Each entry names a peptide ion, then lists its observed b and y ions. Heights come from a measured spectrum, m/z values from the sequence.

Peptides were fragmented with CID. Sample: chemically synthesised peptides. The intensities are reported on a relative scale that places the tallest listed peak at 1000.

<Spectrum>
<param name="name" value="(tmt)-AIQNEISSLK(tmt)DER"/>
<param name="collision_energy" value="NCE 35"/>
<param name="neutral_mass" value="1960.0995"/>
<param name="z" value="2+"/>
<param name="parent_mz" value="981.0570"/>
<m_z>301.2073 304.1616 414.2914 419.1885 532.3009 542.3500 656.3929 710.3857 771.9664 774.4150 776.4464 785.4355 829.4799 830.9570 889.5305 894.0012 898.5195 985.5516 1063.5945 1072.5836 1176.6786 1185.6677 1305.7212 1419.7640 1542.9255 1547.8226 1657.9525 1660.9067 1786.9951</m_z>
<I>80 310 140 30 10 150 110 20 30 10 100 330 210 70 70 300 240 30 250 30 280 50 90 170 70 150 1000 140 160</I>
<label>"b1" "y2" "b2" "y3" "y7^2" "b3" "b4" "y10^2" "b10^2" "y11^2" "y4" "b5" "b11^2" "y12^2" "y5" "b12^2" "b6" "b7" "y7" "b8" "y8" "b9" "y9" "y10" "b10" "y11" "b11" "y12" "b12"</label>
</Spectrum>

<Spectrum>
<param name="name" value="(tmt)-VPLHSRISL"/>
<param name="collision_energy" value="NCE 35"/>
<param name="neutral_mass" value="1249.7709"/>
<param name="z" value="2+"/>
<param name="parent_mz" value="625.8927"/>
<m_z>329.2386 338.7208 356.7086 382.2368 460.2874 461.7771 516.8294 539.3754 560.3455 575.3511 676.4344 712.4100 763.4664 825.4941 922.5469</m_z>
<I>350 20 10 10 120 30 40 50 90 40 40 40 10 10 1000</I>
<label>"b1" "b4^2" "y6^2" "b5^2" "b6^2" "y8^2" "b7^2" "b3" "b8^2" "y5" "b4" "y6" "b5" "y7" "y8"</label>
</Spectrum>

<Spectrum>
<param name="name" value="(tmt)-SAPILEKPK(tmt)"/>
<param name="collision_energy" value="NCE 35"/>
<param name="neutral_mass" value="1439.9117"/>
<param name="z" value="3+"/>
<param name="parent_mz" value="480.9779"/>
<m_z>237.1679 301.2154 365.7367 376.2757 388.2393 422.2787 473.3285 533.3289 598.3762 601.4235 711.4603 730.4661 840.5028 968.5978</m_z>
<I>50 80 20 110 40 30 1000 30 230 60 230 30 410 10</I>
<label>"y2^2" "y3^2" "y4^2" "y1" "b2" "y5^2" "y2" "b8^2" "b4" "y3" "b5" "y4" "b6" "b7"</label>
</Spectrum>

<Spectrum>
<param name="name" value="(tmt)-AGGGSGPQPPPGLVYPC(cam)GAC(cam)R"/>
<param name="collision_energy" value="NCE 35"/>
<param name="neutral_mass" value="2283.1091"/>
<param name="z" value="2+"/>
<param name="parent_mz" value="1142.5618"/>
<m_z>358.2288 415.2502 463.2082 472.2717 559.3038 616.3252 673.8209 713.3780 720.2916 722.3472 786.3765 841.4365 863.4136 883.3549 906.9296 935.4404 938.4893 963.9511 982.4233 1035.5421 1095.5074 1152.5288 1189.6163 1249.5817 1302.7003 1346.6344 1401.7688 1443.6871 1564.8322 1668.7985 1725.8199 1812.8519 1869.8734 1983.9164</m_z>
<I>24 24 24 49 98 122 49 49 342 49 49 902 49 219 49 24 73 244 98 122 98 24 73 122 73 244 219 1000 219 49 49 24 49 49</I>
<label>"b2" "b3" "y4" "b4" "b5" "b6" "y12^2" "b7" "y6" "y13^2" "y14^2" "b8" "y16^2" "y7" "y17^2" "y18^2" "b9" "y19^2" "y8" "b10" "y9" "y10" "b12" "y11" "b13" "y12" "b14" "y13" "b15" "y15" "y16" "y17" "y18" "y20"</label>
</Spectrum>

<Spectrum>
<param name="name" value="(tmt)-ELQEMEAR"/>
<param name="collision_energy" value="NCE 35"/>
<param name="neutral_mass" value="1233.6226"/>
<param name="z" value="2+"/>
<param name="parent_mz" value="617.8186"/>
<m_z>175.1190 246.1561 359.2128 375.1987 472.2969 506.2391 600.3555 635.2817 729.3980 763.3403 860.4385 876.4244 989.4811 1060.5182</m_z>
<I>40 430 310 30 210 470 400 80 800 140 300 400 1000 390</I>
<label>"y1" "y2" "b1" "y3" "b2" "y4" "b3" "y5" "b4" "y6" "b5" "y7" "b6" "b7"</label>
</Spectrum>

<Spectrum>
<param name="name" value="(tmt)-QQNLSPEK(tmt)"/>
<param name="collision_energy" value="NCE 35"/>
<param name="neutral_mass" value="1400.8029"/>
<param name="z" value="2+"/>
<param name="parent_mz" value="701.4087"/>
<m_z>358.2288 376.2757 458.7687 486.2874 505.3183 522.7980 600.3303 602.3711 689.4031 713.4144 800.4464 802.4872 897.4991 916.5301 1026.5417 1044.5887</m_z>
<I>356 603 82 301 123 41 630 1000 671 288 575 205 27 260 343 411</I>
<label>"b1" "y1" "y6^2" "b2" "y2" "y7^2" "b3" "y3" "y4" "b4" "b5" "y5" "b6" "y6" "b7" "y7"</label>
</Spectrum>

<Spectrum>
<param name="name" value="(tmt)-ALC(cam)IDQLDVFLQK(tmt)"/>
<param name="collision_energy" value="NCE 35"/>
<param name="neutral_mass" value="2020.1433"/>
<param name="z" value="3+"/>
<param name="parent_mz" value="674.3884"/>
<m_z>301.2073 309.2128 376.2757 382.7470 414.2914 432.2812 489.7947 504.3343 546.3367 574.3220 610.3660 617.4184 687.4061 764.4868 802.4330 804.4369 860.9789 863.5552 930.4916 978.5822 1043.5757 1158.6027 1257.6710</m_z>
<I>15 30 833 121 30 30 167 1000 61 45 30 409 76 318 15 45 15 30 45 45 30 76 136</I>
<label>"b1" "y3^2" "y1" "y4^2" "b2" "y5^2" "y6^2" "y2" "y7^2" "b3" "y8^2" "y3" "b4" "y4" "b5" "y11^2" "y12^2" "y5" "b6" "y6" "b7" "b8" "b9"</label>
</Spectrum>

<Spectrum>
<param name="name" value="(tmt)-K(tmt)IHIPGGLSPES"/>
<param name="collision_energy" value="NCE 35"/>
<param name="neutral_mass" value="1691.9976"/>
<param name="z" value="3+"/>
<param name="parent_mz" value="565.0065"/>
<m_z>332.1452 419.1772 475.8312 524.3576 552.8683 581.3790 637.9211 681.4371 700.5121 743.3570 794.4848 950.6552</m_z>
<I>350 100 213 125 100 25 238 1000 75 38 62 25</I>
<label>"y3" "y4" "b4^2" "b5^2" "b6^2" "b7^2" "b8^2" "b9^2" "b2" "y8" "b11^2" "b4"</label>
</Spectrum>

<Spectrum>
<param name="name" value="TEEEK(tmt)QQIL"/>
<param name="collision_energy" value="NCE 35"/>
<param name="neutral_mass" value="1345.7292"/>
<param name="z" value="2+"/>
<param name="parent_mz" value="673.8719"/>
<m_z>231.0975 245.1860 360.1401 373.2445 487.7532 489.1827 501.3031 551.7825 558.8267 608.3246 623.3480 846.4406 858.5610 974.4992 987.6036 1102.5577 1116.6462</m_z>
<I>10 20 10 10 20 10 20 190 70 1000 10 60 20 50 20 40 10</I>
<label>"b2" "y2" "b3" "y3" "b6^2" "b4" "y4" "b7^2" "y7^2" "b8^2" "y8^2" "b5" "y5" "b6" "y6" "b7" "y7"</label>
</Spectrum>